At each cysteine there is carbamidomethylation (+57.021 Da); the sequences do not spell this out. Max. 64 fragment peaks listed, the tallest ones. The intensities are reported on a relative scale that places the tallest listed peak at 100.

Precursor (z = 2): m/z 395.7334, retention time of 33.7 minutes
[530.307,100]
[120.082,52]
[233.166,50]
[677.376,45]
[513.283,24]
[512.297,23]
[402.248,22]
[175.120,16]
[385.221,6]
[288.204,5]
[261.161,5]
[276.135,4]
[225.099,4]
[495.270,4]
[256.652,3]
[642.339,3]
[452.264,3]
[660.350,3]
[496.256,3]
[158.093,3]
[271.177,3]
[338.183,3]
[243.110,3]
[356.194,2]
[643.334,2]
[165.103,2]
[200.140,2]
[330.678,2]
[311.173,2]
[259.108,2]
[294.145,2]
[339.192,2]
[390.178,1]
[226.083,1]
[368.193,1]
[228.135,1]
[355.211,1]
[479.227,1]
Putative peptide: LFQNLR
Conf.: 0.75
Close rivals: LFQNIR [0.25]
What each peak is (top candidate):
* 175.120 = y1
* 288.204 = y2
* 402.248 = y3
* 530.307 = y4
* 677.376 = y5
* 339.192 = y5++
* 261.161 = b2
* 158.093 = y1-NH3
* 271.177 = y2-NH3
* 385.221 = y3-NH3
* 512.297 = y4-H2O
* 513.283 = y4-NH3
* 660.350 = y5-NH3
* 330.678 = y5-NH3++
* 233.166 = a2
* 200.140 = NL-CO internal
* 228.135 = NL internal
* 243.110 = QN internal
* 276.135 = FQ internal
* 356.194 = QNL internal
* 390.178 = FQN internal
* 120.082 = imm(F)

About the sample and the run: Source species: Homo sapiens. Proteolytic enzyme: trypsin. Ions fragmented via HCD.